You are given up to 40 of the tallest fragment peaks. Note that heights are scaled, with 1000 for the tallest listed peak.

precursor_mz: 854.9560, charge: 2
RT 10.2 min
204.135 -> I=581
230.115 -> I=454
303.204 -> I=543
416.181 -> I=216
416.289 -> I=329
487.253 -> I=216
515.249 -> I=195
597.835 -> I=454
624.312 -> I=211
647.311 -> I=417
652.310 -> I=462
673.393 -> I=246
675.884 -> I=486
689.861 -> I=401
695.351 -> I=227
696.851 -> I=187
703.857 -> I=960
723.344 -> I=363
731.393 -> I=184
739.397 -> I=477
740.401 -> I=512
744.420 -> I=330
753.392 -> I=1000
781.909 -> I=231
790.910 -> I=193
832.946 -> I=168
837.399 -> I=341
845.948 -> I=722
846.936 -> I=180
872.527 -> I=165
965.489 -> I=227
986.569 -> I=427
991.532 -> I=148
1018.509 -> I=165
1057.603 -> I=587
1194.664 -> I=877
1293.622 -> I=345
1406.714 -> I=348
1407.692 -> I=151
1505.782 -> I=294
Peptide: TQEGVHANKAGAELVGK
ID confidence: secure
Mods: none | Elemental formula: C72H121N23O25 | Precursor error: +4.1 ppm | Measured neutral mass: 1707.897 Da | Order taken from the database: T1-Q2, G11-E13
Assignments: y2 = 204.135, y3 = 303.204, y4 = 416.289, y7 = 673.393, y8 = 744.420, y9 = 872.527, y10 = 986.569, y11 = 1057.603, y12 = 1194.664, y12++ = 597.835, y14++ = 675.884, y15++ = 740.401, b2 = 230.115, b4 = 416.181, b5 = 515.249, b6 = 652.310, b7 = 723.344, b8 = 837.399, b9 = 965.489, b13 = 1293.622, b13++ = 647.311, b14 = 1406.714, b14++ = 703.857, b15 = 1505.782, b15++ = 753.392, b16++ = 781.909, y15-H2O++ = 731.393, b10-H2O = 1018.509, b14-NH3++ = 695.351, a5 = 487.253, a6 = 624.312, prec-H2O++ = 845.948

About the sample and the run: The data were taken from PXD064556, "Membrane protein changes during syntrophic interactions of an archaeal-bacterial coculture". The study covers Nitratidesulfovibrio vulgaris str. Hildenborough and Methanococcus maripaludis S2. Sample conditions: material: whole cells; medium: CCMA medium, anaerobic, 37 °C; time: stationary phase. Digested with trypsin. Measured on Orbitrap Exploris 480 (HCD).